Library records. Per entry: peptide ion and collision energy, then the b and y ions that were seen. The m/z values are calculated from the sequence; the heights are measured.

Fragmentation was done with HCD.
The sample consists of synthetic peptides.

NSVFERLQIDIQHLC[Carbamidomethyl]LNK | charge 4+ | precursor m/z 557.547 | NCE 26
147.113 3 y1
202.082 13 b2
261.156 4 y2
301.151 9 b3
392.710 1 y6(2+)
448.219 1 b4
456.740 1 y7(2+)
513.282 7 y8(2+)
534.270 4 y4
550.975 4 y13(3+)
570.795 4 y9(2+)
593.989 15 y14(3+)
627.337 4 y10(2+)
643.012 100 y15(3+)
647.354 4 y5
676.035 51 y16(3+)
691.366 1 y11(2+)
705.046 15 y17(3+)
784.413 5 y6
912.472 1 y7

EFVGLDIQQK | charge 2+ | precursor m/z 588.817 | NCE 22
275.171 11 y2
277.118 53 b2
376.187 15 b3
401.227 7 y7(2+)
403.230 13 y3
433.208 5 b4
450.761 52 y8(2+)
516.314 14 y4
524.295 15 y9(2+)
546.292 19 b5
631.341 74 y5
744.425 19 y6
774.403 6 b7
801.446 100 y7
900.515 35 y8

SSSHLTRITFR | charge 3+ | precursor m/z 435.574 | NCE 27
175.071 12 b2
175.119 7 y1
307.151 1 b6(2+)
322.187 3 y2
346.714 2 y5(2+)
385.201 3 b7(2+)
397.238 19 y6(2+)
399.162 4 b4
423.235 4 y3
441.743 1 b8(2+)
453.780 52 y7(2+)
492.267 2 b9(2+)
512.246 2 b5
522.309 44 y8(2+)
536.319 4 y4
565.825 100 y9(2+)
609.341 36 y10(2+)

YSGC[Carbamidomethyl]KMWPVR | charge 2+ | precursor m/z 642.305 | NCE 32
175.119 100 y1
251.103 17 b2
371.240 89 y3
517.257 30 y8(2+)
557.319 99 y4
560.773 88 y9(2+)
596.250 18 b5
688.360 92 y5
727.290 18 b6
816.455 57 y6
913.370 12 b7
976.486 16 y7
1033.507 48 y8
1120.539 23 y9

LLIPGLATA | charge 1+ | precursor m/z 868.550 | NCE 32
191.103 3 y2
227.175 17 b2
262.140 2 y3
340.259 3 b3
375.224 1 y4
432.245 1 y5
437.312 1 b4
494.334 12 b5
529.298 100 y6
607.418 2 b6
642.382 8 y7
678.455 2 b7
779.503 1 b8

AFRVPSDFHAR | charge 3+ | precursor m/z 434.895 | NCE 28
175.119 13 y1
192.111 47 y3(2+)
219.113 3 b2
237.645 3 b4(2+)
246.156 43 y2
265.645 85 y4(2+)
286.171 8 b5(2+)
323.159 6 y5(2+)
329.687 4 b6(2+)
375.214 15 b3
383.215 56 y3
387.201 9 b7(2+)
415.201 16 y7(2+)
464.735 1 y8(2+)
474.282 26 b4
529.264 5 b9(2+)
530.283 30 y4
542.786 17 y9(2+)
564.783 1 b10(2+)
616.320 26 y10(2+)
645.310 18 y5
658.367 6 b6
732.342 15 y6
773.394 100 b7
829.395 6 y7
920.462 16 b8

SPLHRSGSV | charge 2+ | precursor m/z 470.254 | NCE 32
118.086 5 y1
185.092 29 b2
205.118 5 y2
296.172 2 b5(2+)
298.176 5 b3
321.670 26 y6(2+)
339.688 2 b6(2+)
349.172 1 y4
368.198 8 b7(2+)
378.212 17 y7(2+)
411.714 14 b8(2+)
426.738 60 y8(2+)
435.235 3 b4
505.273 28 y5
591.336 4 b5
642.332 100 y6
678.368 1 b6
735.390 3 b7
755.416 63 y7
822.422 2 b8
852.469 6 y8

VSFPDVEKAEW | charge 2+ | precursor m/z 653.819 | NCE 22
187.108 9 b2
205.097 16 y1
334.140 2 y2
334.176 5 b3
405.177 1 y3
431.229 1 b4
487.235 63 y8(2+)
533.272 3 y4
546.256 1 b5
551.774 5 b10(2+)
560.769 79 y9(2+)
604.285 2 y10(2+)
645.324 5 b6
662.314 6 y5
761.383 3 y6
774.367 1 b7
876.410 6 y7
902.462 1 b8
973.463 100 y8
1102.542 24 b10
1120.531 9 y9
1207.563 5 y10

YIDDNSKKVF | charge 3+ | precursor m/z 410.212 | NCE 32
166.086 100 y1
265.155 15 y2
361.713 11 y6(2+)
393.250 19 y3
419.227 25 y7(2+)
476.740 44 y8(2+)
521.345 13 y4
533.282 17 y9(2+)
608.377 18 y5
952.473 8 y8

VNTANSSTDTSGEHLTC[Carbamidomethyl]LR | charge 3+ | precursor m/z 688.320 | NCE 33
175.119 67 y1
214.119 100 b2
315.166 40 b3
400.216 21 y6(2+)
493.248 25 y8(2+)
549.281 88 y4
587.278 58 b6
587.288 58 y10(2+)
644.801 41 y11(2+)
662.365 68 y5
695.325 54 y12(2+)
738.841 49 y13(2+)
782.357 73 y14(2+)
799.424 87 y6
839.378 52 y15(2+)
925.421 33 y17(2+)
985.488 68 y8
1072.520 53 y9
1173.568 46 y10
1288.595 33 y11
1389.643 25 y12

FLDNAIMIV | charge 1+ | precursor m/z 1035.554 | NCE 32
231.170 5 y2
261.160 15 b2
376.187 17 b3
490.230 14 b4
561.267 100 b5
674.351 26 b6
805.391 15 b7
918.475 3 b8

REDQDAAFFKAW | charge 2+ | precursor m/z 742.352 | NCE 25
205.097 5 y1
276.134 9 y2
286.151 1 b2
393.672 3 b7(2+)
401.178 6 b3
404.229 13 y3
467.207 3 b8(2+)
529.237 1 b4
540.741 2 b9(2+)
551.298 5 y4
604.788 7 b10(2+)
640.307 100 b11(2+)
644.263 11 b5
698.366 2 y5
715.301 5 b6
769.403 1 y6
786.338 20 b7
840.440 4 y7
933.406 43 b8
1080.474 60 b9
1083.526 2 y9
1198.553 1 y10
1208.569 11 b10
1279.607 1 b11

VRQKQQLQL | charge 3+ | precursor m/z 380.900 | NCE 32
132.102 100 y1
256.177 28 b2
256.669 5 b4(2+)
320.698 48 b5(2+)
384.235 57 b3
384.727 47 b6(2+)
441.269 27 b7(2+)
512.330 45 b4
640.389 41 b5
768.448 22 b6

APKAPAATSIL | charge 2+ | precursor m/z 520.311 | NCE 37
132.102 33 y1
169.097 26 b2
233.145 2 b5(2+)
245.186 34 y2
268.663 15 b6(2+)
297.192 20 b3
304.182 23 b7(2+)
354.706 7 b8(2+)
368.229 65 b4
398.222 6 b9(2+)
465.282 11 b5
536.319 56 b6
607.356 59 b7
672.393 4 y7
708.404 28 b8
795.436 100 b9
908.520 9 b10